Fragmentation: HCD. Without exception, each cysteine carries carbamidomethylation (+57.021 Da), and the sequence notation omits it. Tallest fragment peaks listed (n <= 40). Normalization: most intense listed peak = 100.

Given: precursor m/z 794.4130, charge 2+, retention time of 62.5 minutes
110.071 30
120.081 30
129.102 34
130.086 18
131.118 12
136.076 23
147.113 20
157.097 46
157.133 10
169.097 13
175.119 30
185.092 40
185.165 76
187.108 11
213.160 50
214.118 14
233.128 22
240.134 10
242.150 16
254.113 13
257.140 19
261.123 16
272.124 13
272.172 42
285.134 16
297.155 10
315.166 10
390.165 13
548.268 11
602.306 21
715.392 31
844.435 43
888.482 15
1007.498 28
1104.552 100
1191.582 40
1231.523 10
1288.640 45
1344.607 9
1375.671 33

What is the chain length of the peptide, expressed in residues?
The peptide is 14 residues long.

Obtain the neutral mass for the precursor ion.
Using (m/z − 1.00728) × 2, the mass is 1586.811 Da.

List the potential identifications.
1. LVSPSPYELCAVPR [99%]

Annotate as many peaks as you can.
Y immonium at 136.076; internal-SP-CO at 157.097; internal-VS-H2O at 169.097; y1 at 175.119; internal-SP at 185.092; a2 at 185.165; internal-VS at 187.108; b2 at 213.160; internal-PY-CO at 233.128; internal-SPS-H2O at 254.113; internal-PY at 261.123; internal-SPS at 272.124; y2 at 272.172; internal-PYE at 390.165; y5 at 602.306; y6 at 715.392; y7 at 844.435; y8 at 1007.498; y9 at 1104.552; y10 at 1191.582; y11 at 1288.640; y12 at 1375.671

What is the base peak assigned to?
The m/z 1104.552 peak is y9, meaning the last 9 residues (PYELCAVPR), charge 1+.

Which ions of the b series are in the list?
b2.

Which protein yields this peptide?
Cytochrome P450 2D6 (CYP2D6, P10635), residues 484 to 497.

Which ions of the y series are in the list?
y1, y2, y5, y6, y7, y8, y9, y10, y11 and y12.